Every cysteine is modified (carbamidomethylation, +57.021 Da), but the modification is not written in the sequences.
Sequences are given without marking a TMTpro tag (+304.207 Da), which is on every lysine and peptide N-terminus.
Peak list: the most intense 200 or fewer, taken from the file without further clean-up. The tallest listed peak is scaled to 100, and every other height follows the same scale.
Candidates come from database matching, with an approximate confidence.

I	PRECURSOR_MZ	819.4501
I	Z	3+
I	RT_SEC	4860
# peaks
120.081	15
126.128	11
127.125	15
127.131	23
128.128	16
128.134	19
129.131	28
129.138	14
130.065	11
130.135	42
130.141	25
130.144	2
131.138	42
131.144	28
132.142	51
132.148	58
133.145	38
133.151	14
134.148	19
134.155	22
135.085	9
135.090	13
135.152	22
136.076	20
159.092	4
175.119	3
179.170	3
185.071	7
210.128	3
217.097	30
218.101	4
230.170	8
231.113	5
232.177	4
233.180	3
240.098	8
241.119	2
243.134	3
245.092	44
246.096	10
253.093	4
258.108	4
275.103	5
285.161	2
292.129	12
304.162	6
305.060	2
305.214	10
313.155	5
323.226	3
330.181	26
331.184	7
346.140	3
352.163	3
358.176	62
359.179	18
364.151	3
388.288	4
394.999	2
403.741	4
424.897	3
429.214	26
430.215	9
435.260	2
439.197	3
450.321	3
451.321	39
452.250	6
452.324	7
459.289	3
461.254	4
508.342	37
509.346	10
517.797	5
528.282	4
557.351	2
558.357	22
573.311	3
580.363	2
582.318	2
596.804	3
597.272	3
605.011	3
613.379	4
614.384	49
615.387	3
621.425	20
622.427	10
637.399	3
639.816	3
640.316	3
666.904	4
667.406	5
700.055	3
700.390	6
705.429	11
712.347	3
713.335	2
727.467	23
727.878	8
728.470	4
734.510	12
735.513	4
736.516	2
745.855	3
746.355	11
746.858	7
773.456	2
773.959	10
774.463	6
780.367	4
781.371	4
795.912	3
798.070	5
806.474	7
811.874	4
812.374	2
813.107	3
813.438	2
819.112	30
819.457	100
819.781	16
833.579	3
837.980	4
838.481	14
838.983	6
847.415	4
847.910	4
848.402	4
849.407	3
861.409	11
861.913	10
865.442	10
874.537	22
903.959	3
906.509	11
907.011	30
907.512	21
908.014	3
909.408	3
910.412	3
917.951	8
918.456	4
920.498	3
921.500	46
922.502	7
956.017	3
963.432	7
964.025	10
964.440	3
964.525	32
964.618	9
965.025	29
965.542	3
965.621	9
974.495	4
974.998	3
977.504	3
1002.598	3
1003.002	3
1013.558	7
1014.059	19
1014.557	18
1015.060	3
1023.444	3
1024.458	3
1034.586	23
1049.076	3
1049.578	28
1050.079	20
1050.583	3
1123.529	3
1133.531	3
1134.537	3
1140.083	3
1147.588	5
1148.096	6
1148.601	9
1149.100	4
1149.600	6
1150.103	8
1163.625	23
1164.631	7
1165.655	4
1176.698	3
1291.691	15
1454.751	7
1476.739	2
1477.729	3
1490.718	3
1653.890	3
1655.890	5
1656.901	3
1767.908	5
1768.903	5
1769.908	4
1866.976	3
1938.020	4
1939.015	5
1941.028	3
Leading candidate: PGVFTDIEQYQFLYK
Match confidence: 0.99
Modifications: only the fixed ones; Formula: C105[13C]14H176N20[15N]4O31; Explained intensity: 45%; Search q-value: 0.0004; Protein's organism: Mus musculus; Measured neutral mass: 2455.328 Da; Order taken from the database: P1-G2
Fragment matches:
  120.081 F immonium
  126.128 tag reporter
  127.125 tag reporter
  127.131 tag reporter
  128.128 tag reporter
  128.134 tag reporter
  129.131 tag reporter
  129.138 tag reporter
  130.135 tag reporter
  130.141 tag reporter
  130.144 tag reporter
  131.138 tag reporter
  131.144 tag reporter
  132.142 tag reporter
  132.148 tag reporter
  133.145 tag reporter
  133.151 tag reporter
  134.148 tag reporter
  134.155 tag reporter
  135.152 tag reporter
  136.076 Y immonium
  305.214 cleaved tag
  346.140 internal-FTD-H2O
  364.151 internal-FTD
  439.197 internal-YQF
  451.321 y1
  452.324 y1 iso1
  459.289 b2
  558.357 b3
  614.384 y2
  615.387 y2 iso1
  705.429 b4
  727.467 y3
  728.470 y3 iso1
  806.474 b5
  819.457 precursor+++
  874.537 y4
  921.500 b6
  922.502 b6 iso1
  1002.598 y5
  1034.586 b7
  1163.625 b8
  1164.631 b8 iso1
  1165.655 y6
  1291.691 b9
  1454.751 b10

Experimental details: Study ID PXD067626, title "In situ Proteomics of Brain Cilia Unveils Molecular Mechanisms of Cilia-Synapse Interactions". Taxonomy: Mus musculus. The sample: extract: streptavidin-enriched biotinylated proteins; fraction: fraction 8. The digesting enzyme was trypsin. Frag. method: HCD.